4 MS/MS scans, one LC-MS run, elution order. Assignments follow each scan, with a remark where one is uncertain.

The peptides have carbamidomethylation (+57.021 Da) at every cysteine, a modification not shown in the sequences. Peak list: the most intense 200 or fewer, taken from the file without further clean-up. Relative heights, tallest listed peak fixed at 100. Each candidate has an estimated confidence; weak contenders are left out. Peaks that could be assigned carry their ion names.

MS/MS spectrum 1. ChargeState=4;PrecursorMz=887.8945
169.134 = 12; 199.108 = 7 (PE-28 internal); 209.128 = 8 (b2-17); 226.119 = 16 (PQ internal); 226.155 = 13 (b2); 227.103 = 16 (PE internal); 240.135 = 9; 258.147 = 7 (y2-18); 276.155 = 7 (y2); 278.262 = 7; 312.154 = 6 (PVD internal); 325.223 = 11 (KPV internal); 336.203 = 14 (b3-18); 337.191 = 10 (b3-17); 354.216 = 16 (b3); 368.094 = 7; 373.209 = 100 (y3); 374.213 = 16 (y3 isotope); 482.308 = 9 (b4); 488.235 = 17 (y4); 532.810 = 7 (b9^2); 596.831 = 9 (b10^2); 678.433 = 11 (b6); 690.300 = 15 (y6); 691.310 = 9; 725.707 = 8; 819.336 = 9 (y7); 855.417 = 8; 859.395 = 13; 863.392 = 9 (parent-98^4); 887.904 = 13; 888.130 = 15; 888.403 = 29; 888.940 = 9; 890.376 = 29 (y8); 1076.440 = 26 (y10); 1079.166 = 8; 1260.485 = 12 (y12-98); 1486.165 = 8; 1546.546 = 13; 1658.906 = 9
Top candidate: KPQKPVKEEQSGPVDEKGNDS[Phospho]DGEAESDDPEK
P(correct): 70%
Alternatives: KPQKPVKEEQS[Phospho]GPVDEKGNDSDGEAESDDPEK (15%)

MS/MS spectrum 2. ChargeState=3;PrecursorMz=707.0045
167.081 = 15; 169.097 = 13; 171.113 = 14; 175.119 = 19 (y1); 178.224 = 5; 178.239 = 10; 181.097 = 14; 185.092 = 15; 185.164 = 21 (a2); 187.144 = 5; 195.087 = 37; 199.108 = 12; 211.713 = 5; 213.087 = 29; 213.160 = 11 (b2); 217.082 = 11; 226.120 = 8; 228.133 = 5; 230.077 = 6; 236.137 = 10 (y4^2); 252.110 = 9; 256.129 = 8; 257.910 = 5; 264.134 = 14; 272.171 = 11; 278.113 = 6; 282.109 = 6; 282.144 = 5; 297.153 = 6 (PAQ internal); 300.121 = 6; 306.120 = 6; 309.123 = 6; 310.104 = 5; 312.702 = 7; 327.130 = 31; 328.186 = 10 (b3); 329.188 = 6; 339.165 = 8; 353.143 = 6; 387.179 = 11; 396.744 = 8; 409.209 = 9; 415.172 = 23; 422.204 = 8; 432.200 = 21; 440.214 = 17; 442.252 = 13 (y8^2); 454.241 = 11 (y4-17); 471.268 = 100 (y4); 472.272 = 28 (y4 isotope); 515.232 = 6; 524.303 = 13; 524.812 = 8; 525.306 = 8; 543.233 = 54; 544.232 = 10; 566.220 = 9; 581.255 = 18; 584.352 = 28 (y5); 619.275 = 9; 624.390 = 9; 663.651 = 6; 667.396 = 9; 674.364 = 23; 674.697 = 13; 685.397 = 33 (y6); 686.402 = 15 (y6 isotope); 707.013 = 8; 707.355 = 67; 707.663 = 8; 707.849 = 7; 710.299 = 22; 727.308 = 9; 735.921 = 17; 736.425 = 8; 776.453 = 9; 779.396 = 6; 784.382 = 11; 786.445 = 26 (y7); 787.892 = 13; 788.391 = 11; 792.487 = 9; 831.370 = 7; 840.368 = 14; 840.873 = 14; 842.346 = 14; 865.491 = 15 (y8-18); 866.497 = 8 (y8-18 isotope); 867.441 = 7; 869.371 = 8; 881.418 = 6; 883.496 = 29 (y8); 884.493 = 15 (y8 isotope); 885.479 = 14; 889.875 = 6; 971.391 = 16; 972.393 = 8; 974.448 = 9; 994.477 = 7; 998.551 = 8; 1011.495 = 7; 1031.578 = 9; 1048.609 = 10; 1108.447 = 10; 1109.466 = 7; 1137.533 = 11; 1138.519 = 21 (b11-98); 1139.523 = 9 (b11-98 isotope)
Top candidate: VLDT[Phospho]PLSEGDEPTTLPAQR
P(correct): 65%
Alternatives: VLDTPLS[Phospho]EGDEPTTLPAQR (25%)

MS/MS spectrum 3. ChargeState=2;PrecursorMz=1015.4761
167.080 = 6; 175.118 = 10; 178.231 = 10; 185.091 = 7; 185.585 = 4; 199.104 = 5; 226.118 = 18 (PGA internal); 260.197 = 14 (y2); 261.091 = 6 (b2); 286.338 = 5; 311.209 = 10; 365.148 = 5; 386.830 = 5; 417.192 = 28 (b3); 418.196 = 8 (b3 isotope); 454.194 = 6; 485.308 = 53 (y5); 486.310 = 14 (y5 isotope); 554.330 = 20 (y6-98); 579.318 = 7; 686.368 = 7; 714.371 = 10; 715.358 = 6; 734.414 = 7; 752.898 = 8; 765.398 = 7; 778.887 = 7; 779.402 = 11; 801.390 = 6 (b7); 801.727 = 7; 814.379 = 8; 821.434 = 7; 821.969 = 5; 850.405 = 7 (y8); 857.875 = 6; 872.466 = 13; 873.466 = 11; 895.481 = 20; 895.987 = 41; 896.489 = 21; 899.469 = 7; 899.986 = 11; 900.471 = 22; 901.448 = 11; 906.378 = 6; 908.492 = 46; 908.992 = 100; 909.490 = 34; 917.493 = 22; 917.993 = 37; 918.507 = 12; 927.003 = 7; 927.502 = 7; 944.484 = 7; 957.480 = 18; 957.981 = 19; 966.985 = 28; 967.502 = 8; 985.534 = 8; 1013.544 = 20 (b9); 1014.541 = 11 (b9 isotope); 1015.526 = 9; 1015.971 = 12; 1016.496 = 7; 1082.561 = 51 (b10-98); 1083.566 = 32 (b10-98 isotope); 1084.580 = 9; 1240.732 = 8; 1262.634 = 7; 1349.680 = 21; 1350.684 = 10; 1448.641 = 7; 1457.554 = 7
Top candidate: MERPSISVIS[Phospho]PTS[Phospho]PGALK
P(correct): 95%

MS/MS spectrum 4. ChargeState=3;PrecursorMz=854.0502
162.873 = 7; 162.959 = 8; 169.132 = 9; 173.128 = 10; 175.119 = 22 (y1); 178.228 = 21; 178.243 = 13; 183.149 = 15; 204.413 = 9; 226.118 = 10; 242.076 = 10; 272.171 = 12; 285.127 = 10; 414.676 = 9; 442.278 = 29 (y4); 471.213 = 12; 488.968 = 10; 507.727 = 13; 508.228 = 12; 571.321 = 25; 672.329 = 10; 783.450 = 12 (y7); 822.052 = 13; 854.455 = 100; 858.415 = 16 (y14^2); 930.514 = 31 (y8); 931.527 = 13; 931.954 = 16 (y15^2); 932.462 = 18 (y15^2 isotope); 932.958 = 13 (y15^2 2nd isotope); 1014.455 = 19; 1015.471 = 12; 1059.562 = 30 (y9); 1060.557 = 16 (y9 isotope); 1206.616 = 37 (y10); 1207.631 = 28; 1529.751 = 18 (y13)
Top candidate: S[Phospho]ASGDTVFWGEHFEFNNLPAVR
P(correct): 45%
Alternatives: SAS[Phospho]GDTVFWGEHFEFNNLPAVR (30%); SASGDT[Phospho]VFWGEHFEFNNLPAVR (15%)

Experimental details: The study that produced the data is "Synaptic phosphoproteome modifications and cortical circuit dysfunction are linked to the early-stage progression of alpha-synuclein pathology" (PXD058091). Taxon: Mus musculus. Experimental condition: strain: C57; material: sensorimotor cortex homogenate; treatment: alpha-synuclein preformed fibrils; time: 3 months post-injection; extract: phosphopeptide enrichment (PolyMAC). enzyme=trypsin. The measurements used Orbitrap Fusion Lumos as the mass spectrometer and HCD for fragmentation.